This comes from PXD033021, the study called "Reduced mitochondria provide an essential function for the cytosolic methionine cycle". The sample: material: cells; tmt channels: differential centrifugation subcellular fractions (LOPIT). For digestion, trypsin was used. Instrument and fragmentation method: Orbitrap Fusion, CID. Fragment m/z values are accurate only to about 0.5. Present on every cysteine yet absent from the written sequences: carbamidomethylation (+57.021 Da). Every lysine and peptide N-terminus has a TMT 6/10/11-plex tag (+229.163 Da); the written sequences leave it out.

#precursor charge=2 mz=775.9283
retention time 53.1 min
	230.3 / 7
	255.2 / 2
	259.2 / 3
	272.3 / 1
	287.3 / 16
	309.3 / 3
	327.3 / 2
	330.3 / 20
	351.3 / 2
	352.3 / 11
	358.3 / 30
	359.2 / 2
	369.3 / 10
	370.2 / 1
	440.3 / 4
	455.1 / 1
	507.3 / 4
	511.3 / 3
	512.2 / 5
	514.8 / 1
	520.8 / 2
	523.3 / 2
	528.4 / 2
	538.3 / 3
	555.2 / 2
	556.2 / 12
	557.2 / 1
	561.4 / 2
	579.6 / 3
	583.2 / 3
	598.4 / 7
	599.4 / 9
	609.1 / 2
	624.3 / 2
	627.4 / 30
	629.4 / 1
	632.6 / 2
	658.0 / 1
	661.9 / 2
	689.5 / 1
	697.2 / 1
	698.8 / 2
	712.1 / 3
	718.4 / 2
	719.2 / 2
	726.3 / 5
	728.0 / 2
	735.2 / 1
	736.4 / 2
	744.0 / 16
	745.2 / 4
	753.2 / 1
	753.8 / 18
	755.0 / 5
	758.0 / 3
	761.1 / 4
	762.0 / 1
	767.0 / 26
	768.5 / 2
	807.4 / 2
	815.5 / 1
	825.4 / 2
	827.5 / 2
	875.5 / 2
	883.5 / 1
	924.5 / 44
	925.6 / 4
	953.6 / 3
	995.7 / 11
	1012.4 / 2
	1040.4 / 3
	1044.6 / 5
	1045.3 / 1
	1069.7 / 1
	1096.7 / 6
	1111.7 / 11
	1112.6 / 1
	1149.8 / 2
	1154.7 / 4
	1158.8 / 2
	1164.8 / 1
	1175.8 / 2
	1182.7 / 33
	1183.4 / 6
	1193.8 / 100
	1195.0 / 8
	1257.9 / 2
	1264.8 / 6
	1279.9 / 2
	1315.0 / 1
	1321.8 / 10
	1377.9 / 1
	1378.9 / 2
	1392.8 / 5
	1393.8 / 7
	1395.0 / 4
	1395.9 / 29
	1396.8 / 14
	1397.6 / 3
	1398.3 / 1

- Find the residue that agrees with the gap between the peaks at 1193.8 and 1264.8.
  Observed difference: 71.0. Matching residue: alanine (A). Residue mass: 71.0.

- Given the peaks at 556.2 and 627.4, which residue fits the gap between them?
  It works out to 71.2, which fits alanine (A) (residue mass 71.0).

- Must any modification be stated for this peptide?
  None.

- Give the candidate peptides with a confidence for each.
  GAPTAPTQSAAPPR (high)

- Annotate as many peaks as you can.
  a1 = 259.2; b1 = 287.3; a2 = 330.3; y3-18 = 351.3; y3-17 = 352.3; b2 = 358.3; b2+i = 359.2; y3 = 369.3; y3+i = 370.2; y4 = 440.3; y5 = 511.3; a4 = 528.4; b4-18 = 538.3; b4 = 556.2; b4+i = 557.2; y6 = 598.4; a5 = 599.4; b5 = 627.4; p-18(2+) = 767.0; b7-18 = 807.4; b7 = 825.4; y9 = 924.5; b8 = 953.6; y10 = 995.7; y11 = 1096.7; b10 = 1111.7; b10+i = 1112.6; a11 = 1154.7; y12-18 = 1175.8; b11 = 1182.7; y12 = 1193.8; y13 = 1264.8

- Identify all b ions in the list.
  b1, b2, b4, b5, b7, b8, b10 and b11.